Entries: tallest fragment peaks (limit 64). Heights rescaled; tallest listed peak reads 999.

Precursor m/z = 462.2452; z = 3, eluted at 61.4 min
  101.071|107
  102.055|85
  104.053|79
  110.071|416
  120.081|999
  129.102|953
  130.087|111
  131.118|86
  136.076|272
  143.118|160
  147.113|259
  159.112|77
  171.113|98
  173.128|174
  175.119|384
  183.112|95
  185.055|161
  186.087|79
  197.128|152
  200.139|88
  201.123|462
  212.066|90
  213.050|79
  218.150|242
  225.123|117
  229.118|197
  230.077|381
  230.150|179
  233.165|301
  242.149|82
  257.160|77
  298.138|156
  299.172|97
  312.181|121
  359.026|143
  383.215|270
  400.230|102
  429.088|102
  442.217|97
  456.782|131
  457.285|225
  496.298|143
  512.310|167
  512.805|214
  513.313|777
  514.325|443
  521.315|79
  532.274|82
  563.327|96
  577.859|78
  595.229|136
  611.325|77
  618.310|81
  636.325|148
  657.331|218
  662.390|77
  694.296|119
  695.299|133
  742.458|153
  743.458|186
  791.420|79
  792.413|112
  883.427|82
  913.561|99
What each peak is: 102.055 E immonium; 110.071 H immonium; 136.076 Y immonium; 175.119 y1; 201.123 a2; 229.118 b2; 400.230 y6(2+); 456.782 y7(2+); 563.327 y4; 636.325 y10(2+); 662.390 y5
Possible identities:
- LDEDLHVKYPR [confident, 99%]
Mods: none | Precursor mass error: -0.6 ppm | Intensity explained: 19% | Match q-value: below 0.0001 | Protein's organism: Mus musculus

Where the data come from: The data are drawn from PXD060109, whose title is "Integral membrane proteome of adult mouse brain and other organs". Taxonomy: Mus musculus. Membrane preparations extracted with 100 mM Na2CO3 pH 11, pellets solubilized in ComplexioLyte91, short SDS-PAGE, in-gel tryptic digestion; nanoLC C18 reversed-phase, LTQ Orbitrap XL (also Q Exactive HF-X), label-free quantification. Conditions of this sample: genotype: wild type; material: lung; extract: integral membrane fraction (carbonate-extracted); time: adult. For digestion, trypsin was used.